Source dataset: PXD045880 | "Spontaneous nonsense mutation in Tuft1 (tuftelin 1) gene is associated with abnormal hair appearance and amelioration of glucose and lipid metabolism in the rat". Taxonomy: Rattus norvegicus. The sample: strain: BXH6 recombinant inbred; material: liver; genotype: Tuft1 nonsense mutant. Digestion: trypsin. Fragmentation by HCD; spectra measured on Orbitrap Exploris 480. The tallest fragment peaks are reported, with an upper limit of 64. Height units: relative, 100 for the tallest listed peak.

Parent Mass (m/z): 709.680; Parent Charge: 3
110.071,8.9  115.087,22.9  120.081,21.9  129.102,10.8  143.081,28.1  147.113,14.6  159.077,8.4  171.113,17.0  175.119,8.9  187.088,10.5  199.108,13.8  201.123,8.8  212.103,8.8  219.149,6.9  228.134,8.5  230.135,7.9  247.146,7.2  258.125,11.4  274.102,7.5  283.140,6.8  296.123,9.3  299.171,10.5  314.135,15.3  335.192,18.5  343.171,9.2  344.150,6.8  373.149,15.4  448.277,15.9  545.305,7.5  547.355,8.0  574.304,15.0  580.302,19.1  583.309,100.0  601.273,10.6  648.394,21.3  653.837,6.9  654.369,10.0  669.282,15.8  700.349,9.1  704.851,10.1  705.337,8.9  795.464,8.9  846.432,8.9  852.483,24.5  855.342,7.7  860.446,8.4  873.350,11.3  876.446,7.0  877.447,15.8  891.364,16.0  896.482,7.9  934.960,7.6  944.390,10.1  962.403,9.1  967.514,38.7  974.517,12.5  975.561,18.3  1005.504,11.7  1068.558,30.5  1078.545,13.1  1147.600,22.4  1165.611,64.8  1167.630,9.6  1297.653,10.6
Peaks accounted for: y1 = 147.113, y3 = 335.192, y4 = 448.277, y6 = 648.394, y7 = 795.464, y8 = 852.483, y9 = 967.514, y10 = 1068.558, y11 = 1165.611, y11^2 = 583.309, b2 = 143.081, b10 = 891.364, b11 = 962.403, y1-18 = 129.102, y11-18 = 1147.600, y11-18^2 = 574.304, b3-18 = 212.103, b4-18 = 283.140, b11-18 = 944.390, a2 = 115.087, internal AS = 159.077, internal PT-28 = 171.113, internal PT = 199.108, internal TV = 201.123, internal SAD = 274.102, internal PTD-18 = 296.123, internal PTD = 314.135, F immonium = 120.081
Leading candidate: AASADSTTEGAPTDGFTVLSTK (almost certain, 99%)
PTMs: none
Monoisotopic mass: 2126.0015 Da
Matched intensity: 62%
Bonds covered: 11 of 21
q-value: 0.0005
Precursor neutral mass: 2126.018 Da
Residues whose order the peaks leave open: S3-G10, T17-V18, S20-T21